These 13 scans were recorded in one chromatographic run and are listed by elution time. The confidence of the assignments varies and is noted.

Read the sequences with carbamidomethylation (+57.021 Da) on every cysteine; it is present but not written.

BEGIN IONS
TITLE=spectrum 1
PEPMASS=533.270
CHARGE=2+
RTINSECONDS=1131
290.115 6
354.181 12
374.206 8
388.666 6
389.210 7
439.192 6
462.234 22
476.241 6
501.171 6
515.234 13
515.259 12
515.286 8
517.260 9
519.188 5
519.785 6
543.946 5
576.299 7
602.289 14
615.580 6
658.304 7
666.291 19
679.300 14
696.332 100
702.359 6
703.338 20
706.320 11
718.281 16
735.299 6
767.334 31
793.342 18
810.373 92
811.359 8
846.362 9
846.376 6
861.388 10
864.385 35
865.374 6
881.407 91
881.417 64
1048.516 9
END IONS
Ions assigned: 696.33: y6, 810.37: y7, 881.41: y8, 864.39: y8-NH3, 462.23: internal-LANY, 793.34: y7-NH3, 679.30: y6-NH3, 515.26: b5-H2O, 389.21: y3, 476.24: y4
Assignment: ALANYGSNQK
Certainty: very strong
Competing matches: -
Share of listed intensity explained: 54%

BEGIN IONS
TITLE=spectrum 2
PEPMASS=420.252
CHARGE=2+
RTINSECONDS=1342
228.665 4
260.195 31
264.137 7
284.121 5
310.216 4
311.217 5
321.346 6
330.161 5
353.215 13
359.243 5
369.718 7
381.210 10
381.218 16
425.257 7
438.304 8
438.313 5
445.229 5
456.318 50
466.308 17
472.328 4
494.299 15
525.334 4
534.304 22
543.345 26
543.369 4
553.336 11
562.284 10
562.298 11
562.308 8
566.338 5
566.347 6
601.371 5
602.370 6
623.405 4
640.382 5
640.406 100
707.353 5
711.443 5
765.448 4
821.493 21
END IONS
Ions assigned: 640.41: y6, 456.32: y4, 260.20: y2, 543.35: y5, 494.30: internal-PSPVL, 562.30: b6-H2O, 711.44: y7, 228.67: y4^2+, 310.22: internal-PVL, 525.33: y5-H2O
Assignment: QAPSPVLK
Certainty: very strong
Competing matches: -
Share of listed intensity explained: 52%

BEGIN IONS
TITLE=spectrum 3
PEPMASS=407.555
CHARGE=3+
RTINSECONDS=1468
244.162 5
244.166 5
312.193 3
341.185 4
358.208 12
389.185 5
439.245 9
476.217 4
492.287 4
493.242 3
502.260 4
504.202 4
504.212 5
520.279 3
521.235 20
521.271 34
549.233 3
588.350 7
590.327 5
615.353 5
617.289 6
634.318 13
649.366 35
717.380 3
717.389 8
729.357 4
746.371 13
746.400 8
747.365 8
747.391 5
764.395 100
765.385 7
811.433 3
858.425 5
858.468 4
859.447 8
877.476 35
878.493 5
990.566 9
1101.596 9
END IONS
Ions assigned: 764.40: y6, 649.37: y5, 877.48: y7, 521.27: y4, 521.24: internal-DKYN, 358.21: y3, 439.25: y7^2+, 1101.60: y9-H2O, 990.57: y8, 747.37: y6-NH3, 244.17: y2, 341.19: y3-NH3, 520.28: internal-IDKY
Assignment: TEIIDKYNPK
Certainty: very strong
Competing matches: -
Share of listed intensity explained: 65%; Protein match: RHS repeat-associated core domain-containing protein (D1632_15395, A0A3M7L9P9); Protein positions: 1041-1050

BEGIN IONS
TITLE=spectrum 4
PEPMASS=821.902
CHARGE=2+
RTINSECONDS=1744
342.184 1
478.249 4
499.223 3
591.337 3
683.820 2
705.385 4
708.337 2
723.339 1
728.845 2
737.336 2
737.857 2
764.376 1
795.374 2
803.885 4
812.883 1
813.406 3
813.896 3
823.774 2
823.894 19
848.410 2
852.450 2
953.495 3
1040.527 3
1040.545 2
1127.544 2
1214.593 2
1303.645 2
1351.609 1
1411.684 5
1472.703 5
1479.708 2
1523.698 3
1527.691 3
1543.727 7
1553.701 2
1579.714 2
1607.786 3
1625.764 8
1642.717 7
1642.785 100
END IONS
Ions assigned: 1543.73: y15, 1472.70: y14, 478.25: y4, 705.39: y6, 1040.53: y9, 591.34: y5, 953.50: y8, 1214.59: y11, 708.34: y13^2+, 852.45: y7
Assignment: VAGNSSSSTFNITTEK
Certainty: very strong
Competing matches: -
Share of listed intensity explained: 15%; Protein match: T9SS C-terminal target domain-containing protein (D1632_03355, A0A3M7LFQ9); Protein positions: 105-120

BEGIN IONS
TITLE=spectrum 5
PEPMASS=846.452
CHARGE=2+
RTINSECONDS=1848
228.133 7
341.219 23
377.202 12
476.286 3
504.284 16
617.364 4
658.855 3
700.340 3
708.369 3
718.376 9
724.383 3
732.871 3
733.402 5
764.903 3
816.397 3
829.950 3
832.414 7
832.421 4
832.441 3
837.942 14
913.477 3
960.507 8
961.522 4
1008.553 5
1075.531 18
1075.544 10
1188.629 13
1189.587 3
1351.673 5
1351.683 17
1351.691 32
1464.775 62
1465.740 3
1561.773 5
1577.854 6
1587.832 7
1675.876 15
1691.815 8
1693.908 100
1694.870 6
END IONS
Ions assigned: 1464.78: y12, 341.22: b3, 1351.68: y11, 504.28: b4, 837.94: precursor-NH3^2+, 1188.63: y10, 377.20: y3, 1075.54: y9, 718.38: y6, 960.51: y8, 228.13: b2, 832.41: y7, 1577.85: y13, 617.36: b5, 476.29: a4, 724.38: y12-NH3^2+
Assignment: NIIYLDKNNNITEK
Certainty: very strong
Competing matches: -
Share of listed intensity explained: 46%; Protein match: RHS repeat protein (D1632_08340, A0A3M7LBP5); Protein positions: 352-365

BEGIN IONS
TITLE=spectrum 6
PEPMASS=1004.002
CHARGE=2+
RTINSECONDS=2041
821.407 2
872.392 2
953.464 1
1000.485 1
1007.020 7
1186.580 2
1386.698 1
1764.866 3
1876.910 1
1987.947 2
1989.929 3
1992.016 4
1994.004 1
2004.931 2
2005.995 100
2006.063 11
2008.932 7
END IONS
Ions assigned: 1764.87: y15, 872.39: y7, 1186.58: y10, 821.41: b7, 1000.49: y8, 1386.70: y12
Assignment: IESYQSISVKPMYYGNK
Certainty: strong
Competing matches: -
Share of listed intensity explained: 7%

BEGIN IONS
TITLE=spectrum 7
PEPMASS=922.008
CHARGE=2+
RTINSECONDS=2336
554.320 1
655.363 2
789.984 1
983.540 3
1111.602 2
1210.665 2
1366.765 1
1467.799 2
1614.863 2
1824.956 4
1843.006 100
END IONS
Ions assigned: 983.54: y8, 1210.67: y10, 1111.60: y9, 1614.86: y14, 1467.80: y13, 655.36: y5, 1366.77: y12, 554.32: y4
Assignment: LDFTGVVQNTITNHKR
Certainty: strong
Competing matches: -
Share of listed intensity explained: 13%; Protein match: RHS repeat-associated core domain-containing protein (D1632_15395, A0A3M7L9P9); Protein positions: 460-475

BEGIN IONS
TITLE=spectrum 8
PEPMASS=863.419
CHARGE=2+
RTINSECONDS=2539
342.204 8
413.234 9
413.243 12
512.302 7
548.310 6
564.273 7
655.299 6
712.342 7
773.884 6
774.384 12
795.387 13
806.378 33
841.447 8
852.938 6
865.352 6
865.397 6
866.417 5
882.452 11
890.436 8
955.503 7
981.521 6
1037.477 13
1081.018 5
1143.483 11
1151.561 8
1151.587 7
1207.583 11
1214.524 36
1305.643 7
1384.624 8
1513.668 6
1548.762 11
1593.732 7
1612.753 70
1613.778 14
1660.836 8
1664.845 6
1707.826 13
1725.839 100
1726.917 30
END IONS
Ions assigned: 1612.75: y14, 1214.52: y10, 413.24: b4, 1143.48: y9, 1384.62: y12, 342.20: b3, 512.30: b5, 865.40: y7, 1513.67: y13
Assignment: LVEAVADYDETLMEK
Certainty: very strong
Competing matches: -
Share of listed intensity explained: 29%; Protein match: Elongation factor G (fusA, A0A3M7LG00); Protein positions: 226-240
Another precursor seems to contribute: VVHDNFGIVEGLM[Oxidation]TTVHATTATQK (3+, m/z 862.44): 712.34: b6, 882.45: b8, 981.52: b9, 1305.64: y12

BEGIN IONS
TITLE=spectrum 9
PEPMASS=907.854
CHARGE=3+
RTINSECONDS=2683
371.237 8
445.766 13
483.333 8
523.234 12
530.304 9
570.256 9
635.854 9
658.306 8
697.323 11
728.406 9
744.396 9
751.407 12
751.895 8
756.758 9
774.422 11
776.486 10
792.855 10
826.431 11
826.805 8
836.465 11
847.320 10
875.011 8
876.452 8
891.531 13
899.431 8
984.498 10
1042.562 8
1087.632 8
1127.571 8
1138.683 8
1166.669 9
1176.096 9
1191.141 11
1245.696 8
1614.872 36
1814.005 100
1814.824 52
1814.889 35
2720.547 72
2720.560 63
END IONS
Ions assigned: 1814.01: y18-H2O, 1614.87: b16, 445.77: b8^2+, 776.49: b7, 635.85: b12^2+
Assignment: VKVQHIANPPADGSSIAYTLVKVVSK
Certainty: weak
Competing matches: -

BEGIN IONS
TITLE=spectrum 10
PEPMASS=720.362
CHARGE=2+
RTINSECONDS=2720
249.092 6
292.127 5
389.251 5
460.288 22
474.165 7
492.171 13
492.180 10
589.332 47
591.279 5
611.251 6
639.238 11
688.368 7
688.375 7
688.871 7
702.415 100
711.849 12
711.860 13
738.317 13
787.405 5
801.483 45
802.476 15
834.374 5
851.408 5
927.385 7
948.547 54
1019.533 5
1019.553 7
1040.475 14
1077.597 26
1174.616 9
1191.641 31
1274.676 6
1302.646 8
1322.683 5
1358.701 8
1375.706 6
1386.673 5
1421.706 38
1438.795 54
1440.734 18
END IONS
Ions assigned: 702.42: y6, 948.55: y8, 589.33: y5, 801.48: y7, 1191.64: y10, 1077.60: y9, 460.29: y4, 738.32: b6, 711.85: precursor-NH3^2+, 639.24: b5, 492.18: b4, 1174.62: y10-NH3, 688.87: precursor-CH4SO^2+ 13C, 688.37: precursor-CH4SO^2+, 474.17: b4-H2O, 249.09: b2, 1274.68: y11-H2O, 611.25: a5, 389.25: y3, 787.41: b7-CH4SO, 834.37: b7-NH3, 851.41: b7
Assignment: M[Oxidation]TNEFVLEAITR
Certainty: very strong
Competing matches: -
Share of listed intensity explained: 65%; Protein match: NADH-quinone oxidoreductase (D1631_05245, A0A3M7LC70); Protein positions: 1-12

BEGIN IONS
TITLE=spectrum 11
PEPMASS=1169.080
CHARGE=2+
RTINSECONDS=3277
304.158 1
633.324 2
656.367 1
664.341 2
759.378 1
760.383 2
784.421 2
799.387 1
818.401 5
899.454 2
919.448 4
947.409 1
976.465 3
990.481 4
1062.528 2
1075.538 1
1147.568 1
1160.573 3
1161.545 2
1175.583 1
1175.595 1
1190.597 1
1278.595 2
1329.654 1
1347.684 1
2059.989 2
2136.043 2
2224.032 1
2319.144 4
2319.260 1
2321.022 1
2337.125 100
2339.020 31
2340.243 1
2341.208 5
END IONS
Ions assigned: 818.40: y8, 990.48: y10, 919.45: y9, 1160.57: precursor-NH3^2+, 899.45: b8, 633.32: y5, 784.42: b7, 656.37: b6, 1329.65: b12-H2O, 1347.68: b12, 1147.57: b10, 1190.60: y12, 304.16: y2, 2224.03: y21
Assignment: LSNLDLQDFTTVATGGATLDER
Certainty: strong
Competing matches: -
Share of listed intensity explained: 16%

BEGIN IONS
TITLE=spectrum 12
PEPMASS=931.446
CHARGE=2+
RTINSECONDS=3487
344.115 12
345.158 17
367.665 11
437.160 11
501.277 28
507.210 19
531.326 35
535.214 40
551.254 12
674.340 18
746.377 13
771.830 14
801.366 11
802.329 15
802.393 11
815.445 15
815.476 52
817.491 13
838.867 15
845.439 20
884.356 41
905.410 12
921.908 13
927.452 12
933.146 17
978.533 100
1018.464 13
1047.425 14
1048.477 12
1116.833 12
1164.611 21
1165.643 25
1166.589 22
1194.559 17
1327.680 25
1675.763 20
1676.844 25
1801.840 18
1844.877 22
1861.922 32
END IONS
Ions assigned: 978.53: y9, 815.48: y8, 884.36: b7, 535.21: b5, 531.33: y5, 1327.68: y11, 1164.61: y10, 1047.43: b8
Assignment: GEQGYYWYGNISGVIR
Certainty: strong
Competing matches: -
Share of listed intensity explained: 38%; Protein match: Fibrobacter succinogenes major paralogous domain-containing protein (D1632_15975, A0A3M7LC58); Protein positions: 511-526
Another precursor seems to contribute: NMVTGAAQMDGAILVCAATDGPM[Oxidation]PQTR (3+, m/z 931.43): 345.16: b3, 501.28: y4, 802.39: y7, 1018.46: y9

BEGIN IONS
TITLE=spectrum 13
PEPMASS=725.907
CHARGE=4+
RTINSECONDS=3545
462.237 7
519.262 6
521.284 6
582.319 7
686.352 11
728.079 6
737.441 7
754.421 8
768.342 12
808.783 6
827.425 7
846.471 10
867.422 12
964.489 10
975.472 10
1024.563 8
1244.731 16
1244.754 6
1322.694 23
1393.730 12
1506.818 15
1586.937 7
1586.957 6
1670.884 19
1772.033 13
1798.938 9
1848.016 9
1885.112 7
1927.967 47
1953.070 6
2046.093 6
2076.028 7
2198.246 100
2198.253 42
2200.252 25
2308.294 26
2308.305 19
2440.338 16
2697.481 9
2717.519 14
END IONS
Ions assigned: 2198.25: y20, 2308.29: y21-H2O, 2440.34: y22, 1244.73: y11, 1772.03: y16, 686.35: b6-NH3, 737.44: y13^2+, 1885.11: y17, 462.24: internal-AYLN, 1586.96: y14
Assignment: IAYLNQPESLNALTKPALAELKEFVK
Certainty: strong
Competing matches: -
Share of listed intensity explained: 35%
Another precursor seems to contribute: VFEEYLAGELGSLVYKDNK (3+, m/z 725.37): 1322.69: y12, 1393.73: y13, 1506.82: y14, 1798.94: b16, 1927.97: y17

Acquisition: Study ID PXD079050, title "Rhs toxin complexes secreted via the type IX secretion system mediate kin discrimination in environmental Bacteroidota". Sample: Chryseobacterium nematophagum. Sample details: material: culture supernatant (secreted proteins); genotype: wild type; time: overnight culture; extract: TCA precipitation. Peptides were generated by digestion with trypsin. Spectra were acquired on timsTOF HT.